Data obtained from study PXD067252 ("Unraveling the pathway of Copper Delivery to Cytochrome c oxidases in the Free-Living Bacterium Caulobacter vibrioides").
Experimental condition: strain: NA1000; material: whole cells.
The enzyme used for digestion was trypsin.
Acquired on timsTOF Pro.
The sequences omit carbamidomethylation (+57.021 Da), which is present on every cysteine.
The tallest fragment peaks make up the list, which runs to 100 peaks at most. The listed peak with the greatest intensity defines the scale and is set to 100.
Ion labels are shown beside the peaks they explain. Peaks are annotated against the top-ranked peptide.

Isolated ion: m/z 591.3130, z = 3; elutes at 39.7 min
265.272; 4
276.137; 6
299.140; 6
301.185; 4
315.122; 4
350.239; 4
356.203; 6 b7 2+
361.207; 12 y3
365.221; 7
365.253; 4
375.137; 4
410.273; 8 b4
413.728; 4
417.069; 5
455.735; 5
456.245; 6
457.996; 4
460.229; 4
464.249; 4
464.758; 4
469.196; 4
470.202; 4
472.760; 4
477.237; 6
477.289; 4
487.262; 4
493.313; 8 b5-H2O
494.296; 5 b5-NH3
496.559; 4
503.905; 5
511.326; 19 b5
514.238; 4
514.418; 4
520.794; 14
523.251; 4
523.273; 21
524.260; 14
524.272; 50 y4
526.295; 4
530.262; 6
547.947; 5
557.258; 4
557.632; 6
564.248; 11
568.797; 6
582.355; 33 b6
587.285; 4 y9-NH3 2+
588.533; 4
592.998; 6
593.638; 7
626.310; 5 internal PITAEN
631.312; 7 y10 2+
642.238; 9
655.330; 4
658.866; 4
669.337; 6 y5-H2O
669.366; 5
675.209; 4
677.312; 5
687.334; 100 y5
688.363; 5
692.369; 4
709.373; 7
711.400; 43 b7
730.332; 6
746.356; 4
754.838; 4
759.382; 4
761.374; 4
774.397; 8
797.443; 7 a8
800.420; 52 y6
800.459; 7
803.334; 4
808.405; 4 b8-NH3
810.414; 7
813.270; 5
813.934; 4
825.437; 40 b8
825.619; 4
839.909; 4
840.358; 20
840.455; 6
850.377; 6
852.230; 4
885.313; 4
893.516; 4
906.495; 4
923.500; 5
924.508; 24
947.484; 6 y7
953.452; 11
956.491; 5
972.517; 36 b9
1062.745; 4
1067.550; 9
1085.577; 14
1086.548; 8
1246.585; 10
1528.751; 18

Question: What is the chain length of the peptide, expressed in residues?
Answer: The peptide is 15 residues long.

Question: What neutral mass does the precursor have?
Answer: Subtract 1.00728 from the m/z and multiply the result by 3: 1770.917 Da.

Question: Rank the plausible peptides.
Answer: {"KAPITAENFLYYVDK": 0.99}